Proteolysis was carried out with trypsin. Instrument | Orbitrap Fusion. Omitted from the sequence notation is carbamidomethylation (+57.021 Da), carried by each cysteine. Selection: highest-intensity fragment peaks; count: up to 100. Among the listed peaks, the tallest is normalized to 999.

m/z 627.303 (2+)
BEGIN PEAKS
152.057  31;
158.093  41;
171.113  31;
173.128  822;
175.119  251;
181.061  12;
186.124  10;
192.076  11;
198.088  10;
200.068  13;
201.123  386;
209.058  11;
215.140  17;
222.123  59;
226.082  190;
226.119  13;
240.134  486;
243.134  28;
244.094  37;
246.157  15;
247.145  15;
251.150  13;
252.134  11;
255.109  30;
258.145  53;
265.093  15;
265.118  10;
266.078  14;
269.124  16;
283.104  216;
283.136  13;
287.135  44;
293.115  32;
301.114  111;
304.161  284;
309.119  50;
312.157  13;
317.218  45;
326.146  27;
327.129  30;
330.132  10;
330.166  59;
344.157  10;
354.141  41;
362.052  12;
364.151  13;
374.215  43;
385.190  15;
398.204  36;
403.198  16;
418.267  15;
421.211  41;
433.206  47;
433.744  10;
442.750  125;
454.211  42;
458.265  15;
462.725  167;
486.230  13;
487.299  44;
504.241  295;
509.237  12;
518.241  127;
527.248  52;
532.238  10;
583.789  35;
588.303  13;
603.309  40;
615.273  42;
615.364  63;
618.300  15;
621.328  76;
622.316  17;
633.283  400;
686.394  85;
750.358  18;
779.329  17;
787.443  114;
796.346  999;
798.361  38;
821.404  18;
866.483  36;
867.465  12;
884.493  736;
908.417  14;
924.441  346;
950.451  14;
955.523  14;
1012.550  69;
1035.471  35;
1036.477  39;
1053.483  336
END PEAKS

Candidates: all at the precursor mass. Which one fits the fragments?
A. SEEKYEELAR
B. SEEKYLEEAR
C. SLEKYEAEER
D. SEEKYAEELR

C - SLEKYEAEER. Series b and y, matched ions: 3 for A, 5 for B, 18 for C and 2 for D.

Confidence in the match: 99%
Fragment assignments: y1-NH3 (158.093), a2 (173.128), y1 (175.119), b2 (201.123), internal-LE-CO (215.140), internal-EK-H2O (240.134), internal-LE (243.134), internal-EK (258.145), internal-YE-CO (265.118), y2-NH3 (287.135), internal-YE (293.115), y2 (304.161), b3-H2O (312.157), internal-EAE (330.132), b3 (330.166), internal-YEA (364.151), internal-EKY-H2O (403.198), internal-EKY (421.211), y3 (433.206), y7-NH3^2 (454.211), b4 (458.265), y7^2 (462.725), y4-H2O (486.230), y4 (504.241), y8-H2O^2 (518.241), y8^2 (527.248), y9^2 (583.789), b5-H2O (603.309), y5-H2O (615.273), parent-H2O^2 (618.300), b5 (621.328), y5 (633.283), b6 (750.358), y6-NH3 (779.329), y6 (796.346), b7 (821.404), y7 (924.441), b8 (950.451), y8-H2O (1035.471), y8-H2O iso1 (1036.477), y8 (1053.483)